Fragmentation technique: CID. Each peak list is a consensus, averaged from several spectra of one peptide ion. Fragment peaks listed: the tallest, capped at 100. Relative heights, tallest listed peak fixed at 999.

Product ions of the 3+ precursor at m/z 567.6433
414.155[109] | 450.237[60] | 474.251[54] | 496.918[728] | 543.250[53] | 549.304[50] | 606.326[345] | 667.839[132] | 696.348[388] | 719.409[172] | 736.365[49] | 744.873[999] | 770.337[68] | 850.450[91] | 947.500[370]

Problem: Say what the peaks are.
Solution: 450.237 -> y3; 549.304 -> y4; 606.326 -> y5; 719.409 -> y6; 850.450 -> y7; 947.500 -> y8; 474.251 -> y8²⁺; 667.839 -> y12²⁺; 696.348 -> y13²⁺; 744.873 -> y14²⁺; 496.918 -> y14³⁺; 736.365 -> y14-NH3²⁺; 414.155 -> int(PGSGD)

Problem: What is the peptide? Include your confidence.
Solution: VIPGSGDKPMIGVQFR - 99%